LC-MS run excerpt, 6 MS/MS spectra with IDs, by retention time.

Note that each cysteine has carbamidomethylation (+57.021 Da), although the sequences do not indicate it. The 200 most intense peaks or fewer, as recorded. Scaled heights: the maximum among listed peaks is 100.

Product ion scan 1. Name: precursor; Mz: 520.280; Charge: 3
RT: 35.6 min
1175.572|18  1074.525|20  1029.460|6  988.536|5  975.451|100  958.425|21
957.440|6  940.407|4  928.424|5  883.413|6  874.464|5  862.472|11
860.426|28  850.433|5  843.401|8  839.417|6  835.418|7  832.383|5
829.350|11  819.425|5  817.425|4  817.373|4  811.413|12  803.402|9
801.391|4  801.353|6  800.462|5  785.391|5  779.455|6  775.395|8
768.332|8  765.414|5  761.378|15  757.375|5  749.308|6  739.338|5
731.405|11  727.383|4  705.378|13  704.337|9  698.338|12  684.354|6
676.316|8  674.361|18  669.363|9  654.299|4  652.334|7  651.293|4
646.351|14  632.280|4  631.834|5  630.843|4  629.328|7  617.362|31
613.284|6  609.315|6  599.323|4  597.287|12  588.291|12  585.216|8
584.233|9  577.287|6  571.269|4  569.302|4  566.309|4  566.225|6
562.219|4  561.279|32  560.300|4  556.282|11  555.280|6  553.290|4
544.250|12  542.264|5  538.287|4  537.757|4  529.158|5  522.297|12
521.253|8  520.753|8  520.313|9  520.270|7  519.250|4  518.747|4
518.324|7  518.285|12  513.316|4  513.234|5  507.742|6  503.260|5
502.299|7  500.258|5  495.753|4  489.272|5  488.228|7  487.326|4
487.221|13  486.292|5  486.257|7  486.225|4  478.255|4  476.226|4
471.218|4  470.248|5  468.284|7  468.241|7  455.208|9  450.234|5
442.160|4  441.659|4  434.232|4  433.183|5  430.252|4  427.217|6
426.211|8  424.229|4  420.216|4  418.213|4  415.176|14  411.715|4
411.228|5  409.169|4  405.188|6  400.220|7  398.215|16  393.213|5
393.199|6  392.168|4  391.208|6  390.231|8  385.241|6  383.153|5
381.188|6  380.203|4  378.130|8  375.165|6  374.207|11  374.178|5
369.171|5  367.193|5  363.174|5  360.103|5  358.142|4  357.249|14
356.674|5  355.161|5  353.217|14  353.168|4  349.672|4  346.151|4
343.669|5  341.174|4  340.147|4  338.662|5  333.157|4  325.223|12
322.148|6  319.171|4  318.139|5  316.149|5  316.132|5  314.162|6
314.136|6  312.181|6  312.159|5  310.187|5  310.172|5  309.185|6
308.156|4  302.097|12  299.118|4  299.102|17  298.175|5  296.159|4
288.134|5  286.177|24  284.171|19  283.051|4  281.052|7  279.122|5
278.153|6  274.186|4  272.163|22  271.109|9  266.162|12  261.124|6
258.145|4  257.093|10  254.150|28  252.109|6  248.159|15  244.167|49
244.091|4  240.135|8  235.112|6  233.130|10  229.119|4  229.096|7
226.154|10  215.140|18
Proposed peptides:
1. TIAVTVNGEIYNHK | very strong
Fragment ions: 284.171 [y2]; 398.215 [y3]; 561.279 [y4]; 674.361 [y5]; 803.402 [y6]; 860.426 [y7]; 215.140 [b2]; 286.177 [b3]; 385.241 [b4]; 486.292 [b5]; 266.162 [y2-H2O]; 380.203 [y3-H2O]; 381.188 [y3-NH3]; 544.250 [y4-NH3]; 785.391 [y6-H2O]; 393.199 [y6-H2O^2]; 843.401 [y7-NH3]; 957.440 [y8-NH3]; 468.284 [b5-H2O]; 357.249 [a4]

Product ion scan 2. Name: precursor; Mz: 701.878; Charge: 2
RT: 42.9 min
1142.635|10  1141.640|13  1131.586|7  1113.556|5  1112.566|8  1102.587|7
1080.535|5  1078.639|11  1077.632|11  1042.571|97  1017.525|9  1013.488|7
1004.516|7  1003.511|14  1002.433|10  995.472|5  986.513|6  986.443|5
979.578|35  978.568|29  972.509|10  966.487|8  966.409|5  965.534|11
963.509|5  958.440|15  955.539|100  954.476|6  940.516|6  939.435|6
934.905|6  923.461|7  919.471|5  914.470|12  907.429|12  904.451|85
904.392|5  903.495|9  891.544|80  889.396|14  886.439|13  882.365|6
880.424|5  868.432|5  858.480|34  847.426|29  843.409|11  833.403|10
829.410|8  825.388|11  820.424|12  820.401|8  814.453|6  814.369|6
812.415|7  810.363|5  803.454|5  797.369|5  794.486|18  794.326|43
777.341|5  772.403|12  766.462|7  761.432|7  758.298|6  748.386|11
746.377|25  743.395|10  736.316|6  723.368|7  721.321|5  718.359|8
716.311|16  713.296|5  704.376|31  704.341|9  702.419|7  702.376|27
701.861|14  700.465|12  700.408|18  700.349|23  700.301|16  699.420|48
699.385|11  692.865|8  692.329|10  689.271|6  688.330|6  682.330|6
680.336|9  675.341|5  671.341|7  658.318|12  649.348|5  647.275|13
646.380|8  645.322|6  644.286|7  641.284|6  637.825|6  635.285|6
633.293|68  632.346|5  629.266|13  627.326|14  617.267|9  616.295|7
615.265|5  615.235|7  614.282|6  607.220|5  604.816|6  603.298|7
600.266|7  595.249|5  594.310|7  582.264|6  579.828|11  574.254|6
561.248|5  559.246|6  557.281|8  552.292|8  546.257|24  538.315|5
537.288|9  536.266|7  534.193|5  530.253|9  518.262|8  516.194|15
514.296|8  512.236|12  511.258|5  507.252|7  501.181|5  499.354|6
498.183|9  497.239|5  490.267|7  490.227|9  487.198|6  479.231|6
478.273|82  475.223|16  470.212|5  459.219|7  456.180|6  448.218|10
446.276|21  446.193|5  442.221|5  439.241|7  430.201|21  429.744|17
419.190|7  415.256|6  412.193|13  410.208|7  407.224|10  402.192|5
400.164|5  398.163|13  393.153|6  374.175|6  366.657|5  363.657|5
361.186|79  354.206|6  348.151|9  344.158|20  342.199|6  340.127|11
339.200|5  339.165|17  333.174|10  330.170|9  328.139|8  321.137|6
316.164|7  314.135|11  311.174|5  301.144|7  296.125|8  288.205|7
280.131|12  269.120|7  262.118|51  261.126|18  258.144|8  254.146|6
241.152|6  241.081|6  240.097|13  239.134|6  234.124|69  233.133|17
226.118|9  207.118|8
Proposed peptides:
1. NFVSPPNM(ox)IVIR | strong
Fragment ions: 288.205 [y2]; 761.432 [y6]; 858.480 [y7]; 429.744 [y7^2]; 955.539 [y8]; 478.273 [y8^2]; 1042.571 [y9]; 1141.640 [y10]; 262.118 [b2]; 361.186 [b3]; 448.218 [b4]; 794.486 [y7-CH4SO]; 891.544 [y8-CH4SO]; 446.276 [y8-CH4SO^2]; 978.568 [y9-CH4SO]; 344.158 [b3-NH3]; 234.124 [a2]; 979.578 [y9-CH4SO M+1]; 1142.635 [y10 M+1]

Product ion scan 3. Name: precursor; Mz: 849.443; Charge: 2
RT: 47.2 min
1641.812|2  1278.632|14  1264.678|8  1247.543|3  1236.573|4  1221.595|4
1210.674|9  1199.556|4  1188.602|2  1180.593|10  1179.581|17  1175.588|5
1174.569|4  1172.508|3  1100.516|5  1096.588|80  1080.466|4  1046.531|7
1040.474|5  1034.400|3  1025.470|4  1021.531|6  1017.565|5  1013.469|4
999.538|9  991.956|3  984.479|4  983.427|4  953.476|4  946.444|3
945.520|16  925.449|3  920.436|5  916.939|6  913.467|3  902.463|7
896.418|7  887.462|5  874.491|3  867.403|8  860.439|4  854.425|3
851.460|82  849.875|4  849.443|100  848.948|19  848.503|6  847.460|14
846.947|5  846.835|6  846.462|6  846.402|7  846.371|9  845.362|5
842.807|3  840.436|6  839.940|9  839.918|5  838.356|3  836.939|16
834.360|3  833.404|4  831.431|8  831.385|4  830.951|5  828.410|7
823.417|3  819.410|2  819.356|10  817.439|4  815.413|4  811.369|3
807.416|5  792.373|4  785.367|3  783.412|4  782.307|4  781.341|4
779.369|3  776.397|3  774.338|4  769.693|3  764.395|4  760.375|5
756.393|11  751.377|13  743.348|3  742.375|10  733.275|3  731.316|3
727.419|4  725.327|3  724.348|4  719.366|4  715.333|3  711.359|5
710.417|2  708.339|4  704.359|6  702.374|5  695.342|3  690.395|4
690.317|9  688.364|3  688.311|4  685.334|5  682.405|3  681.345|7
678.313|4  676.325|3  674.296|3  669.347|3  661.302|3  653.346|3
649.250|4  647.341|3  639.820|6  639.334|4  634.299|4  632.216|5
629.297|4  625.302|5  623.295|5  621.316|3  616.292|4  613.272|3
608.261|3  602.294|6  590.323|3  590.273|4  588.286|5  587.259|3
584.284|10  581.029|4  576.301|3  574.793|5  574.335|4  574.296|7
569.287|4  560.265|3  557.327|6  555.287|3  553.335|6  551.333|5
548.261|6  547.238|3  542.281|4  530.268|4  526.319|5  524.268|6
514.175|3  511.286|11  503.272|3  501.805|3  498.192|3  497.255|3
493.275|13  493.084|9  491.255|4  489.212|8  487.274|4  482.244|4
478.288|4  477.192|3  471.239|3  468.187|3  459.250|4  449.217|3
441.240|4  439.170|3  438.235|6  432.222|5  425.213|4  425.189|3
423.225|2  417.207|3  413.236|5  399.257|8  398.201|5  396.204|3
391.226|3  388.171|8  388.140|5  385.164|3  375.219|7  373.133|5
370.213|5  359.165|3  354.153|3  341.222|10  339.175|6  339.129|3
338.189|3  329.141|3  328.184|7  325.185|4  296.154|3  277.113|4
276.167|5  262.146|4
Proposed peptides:
1. TLNCLPIANIEHFR | strong
Fragment ions: 459.250 [y3]; 588.286 [y4]; 815.413 [y6]; 999.538 [y8]; 1096.588 [y9]; 742.375 [y12^2]; 489.212 [b4]; 602.294 [b5]; 584.284 [b5-H2O]; 849.443 [p^2]

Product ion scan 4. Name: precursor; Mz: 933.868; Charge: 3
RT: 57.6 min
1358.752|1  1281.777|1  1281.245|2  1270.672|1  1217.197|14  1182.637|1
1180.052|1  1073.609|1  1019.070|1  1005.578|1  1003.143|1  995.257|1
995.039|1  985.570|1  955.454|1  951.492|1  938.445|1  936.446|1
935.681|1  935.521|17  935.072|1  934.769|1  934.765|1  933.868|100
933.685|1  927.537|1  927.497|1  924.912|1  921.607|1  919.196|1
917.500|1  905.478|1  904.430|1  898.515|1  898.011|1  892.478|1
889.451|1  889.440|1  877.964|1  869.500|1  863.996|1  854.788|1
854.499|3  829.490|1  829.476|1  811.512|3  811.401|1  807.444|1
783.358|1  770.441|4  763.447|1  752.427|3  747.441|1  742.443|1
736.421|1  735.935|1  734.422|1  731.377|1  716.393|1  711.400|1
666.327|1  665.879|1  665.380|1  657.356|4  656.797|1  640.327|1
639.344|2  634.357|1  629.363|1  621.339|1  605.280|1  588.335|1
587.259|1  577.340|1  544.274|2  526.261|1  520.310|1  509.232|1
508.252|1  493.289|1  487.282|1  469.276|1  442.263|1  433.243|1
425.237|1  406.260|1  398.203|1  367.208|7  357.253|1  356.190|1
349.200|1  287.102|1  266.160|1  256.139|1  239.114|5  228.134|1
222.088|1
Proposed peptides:
1. THKPLSVELGPGILGNIFDGIQRPLK | strong
Fragment ions: 357.253 [y3]; 811.512 [y7]; 406.260 [y7^2]; 1073.609 [y9]; 735.935 [y13^2]; 869.500 [y16^2]; 898.011 [y17^2]; 1019.070 [y19^2]; 1217.197 [y23^2]; 1281.245 [y24^2]; 854.499 [y24^3]; 239.114 [b2]; 367.208 [b3]; 577.340 [b5]; 763.447 [b7]; 892.478 [b8]; 1005.578 [b9]; 665.380 [b13^2]; 807.444 [b16^2]; 863.996 [b17^2]; 995.039 [b19^2]; 349.200 [b3-H2O]; 933.868 [p^3]; 665.879 [b13^2 M+1]; 898.515 [y17^2 M+1]

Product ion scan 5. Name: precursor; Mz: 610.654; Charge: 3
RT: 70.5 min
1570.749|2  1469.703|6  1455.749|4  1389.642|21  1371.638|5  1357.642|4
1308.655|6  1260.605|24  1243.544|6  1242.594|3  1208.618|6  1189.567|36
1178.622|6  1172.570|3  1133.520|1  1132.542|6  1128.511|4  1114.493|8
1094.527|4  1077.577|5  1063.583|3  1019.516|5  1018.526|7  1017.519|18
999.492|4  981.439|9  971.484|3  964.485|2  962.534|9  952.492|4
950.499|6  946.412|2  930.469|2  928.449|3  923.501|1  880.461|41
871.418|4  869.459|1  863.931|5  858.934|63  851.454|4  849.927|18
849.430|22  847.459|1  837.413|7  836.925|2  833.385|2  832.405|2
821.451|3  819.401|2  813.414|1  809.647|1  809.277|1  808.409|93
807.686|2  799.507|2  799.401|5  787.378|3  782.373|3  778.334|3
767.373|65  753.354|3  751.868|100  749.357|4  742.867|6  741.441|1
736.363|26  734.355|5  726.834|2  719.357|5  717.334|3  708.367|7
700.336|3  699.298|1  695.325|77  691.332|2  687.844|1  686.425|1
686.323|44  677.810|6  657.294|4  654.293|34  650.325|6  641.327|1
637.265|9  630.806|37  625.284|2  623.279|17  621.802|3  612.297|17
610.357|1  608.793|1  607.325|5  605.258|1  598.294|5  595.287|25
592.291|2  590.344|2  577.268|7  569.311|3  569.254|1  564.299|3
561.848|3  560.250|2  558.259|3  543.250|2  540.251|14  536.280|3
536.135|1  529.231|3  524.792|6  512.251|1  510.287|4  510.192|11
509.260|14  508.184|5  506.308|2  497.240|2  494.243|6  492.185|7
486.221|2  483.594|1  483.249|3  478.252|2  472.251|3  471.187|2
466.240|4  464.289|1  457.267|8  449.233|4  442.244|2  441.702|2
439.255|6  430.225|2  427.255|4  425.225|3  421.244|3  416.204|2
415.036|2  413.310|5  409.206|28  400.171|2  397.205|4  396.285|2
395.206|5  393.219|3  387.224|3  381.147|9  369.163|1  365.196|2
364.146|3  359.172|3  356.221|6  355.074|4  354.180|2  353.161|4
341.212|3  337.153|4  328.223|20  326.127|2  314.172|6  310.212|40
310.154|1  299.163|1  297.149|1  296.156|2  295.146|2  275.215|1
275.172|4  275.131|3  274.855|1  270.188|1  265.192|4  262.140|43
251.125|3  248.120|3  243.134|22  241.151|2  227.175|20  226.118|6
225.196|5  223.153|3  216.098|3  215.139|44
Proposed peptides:
1. ITLLEAGDHILNMFDK | very strong
Fragment ions: 262.140 [y2]; 409.206 [y3]; 540.251 [y4]; 654.293 [y5]; 767.373 [y6]; 880.461 [y7]; 1017.519 [y8]; 509.260 [y8^2]; 1132.542 [y9]; 1189.567 [y10]; 595.287 [y10^2]; 1260.605 [y11]; 630.806 [y11^2]; 1389.642 [y12]; 695.325 [y12^2]; 751.868 [y13^2]; 808.409 [y14^2]; 858.934 [y15^2]; 215.139 [b2]; 328.223 [b3]; 950.499 [b9]; 1063.583 [b10]; 637.265 [y5-NH3]; 749.357 [y6-H2O]; 558.259 [y9-NH3^2]; 1242.594 [y11-H2O]; 621.802 [y11-H2O^2]; 1371.638 [y12-H2O]; 686.323 [y12-H2O^2]; 742.867 [y13-H2O^2]; 799.401 [y14-H2O^2]; 310.212 [b3-H2O]; 227.175 [int LL]; 243.134 [int LE]; 314.172 [int LEA]; 427.255 [int LLEA]; 457.267 [int TLLE]; 508.184 [int NMFD]; 1018.526 [y8 M+1]

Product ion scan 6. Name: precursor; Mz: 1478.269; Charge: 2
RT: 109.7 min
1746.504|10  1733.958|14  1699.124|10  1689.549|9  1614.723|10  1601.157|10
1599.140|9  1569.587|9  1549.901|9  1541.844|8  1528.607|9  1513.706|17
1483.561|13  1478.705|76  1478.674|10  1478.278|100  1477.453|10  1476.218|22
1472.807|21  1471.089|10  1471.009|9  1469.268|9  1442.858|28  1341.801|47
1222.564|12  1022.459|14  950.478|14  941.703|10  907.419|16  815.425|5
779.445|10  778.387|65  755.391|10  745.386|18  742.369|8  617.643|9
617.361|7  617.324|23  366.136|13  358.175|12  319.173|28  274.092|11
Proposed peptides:
1. DLVLLLFETALLTSGFSLDEPNTFGSR | strong
Fragment ions: 319.173 [y3]; 778.387 [y7]; 907.419 [y8]; 1022.459 [y9]; 1222.564 [y11]; 1513.706 [y14]; 1614.723 [y15]; 1341.801 [b12]; 1442.858 [b13]; 1733.958 [b16]; 1469.268 [p-H2O^2]; 1478.278 [p^2]

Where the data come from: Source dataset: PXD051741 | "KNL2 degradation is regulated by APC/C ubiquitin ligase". Origin (species): Arabidopsis thaliana. Digestion protease: trypsin. Source instrument: maXis.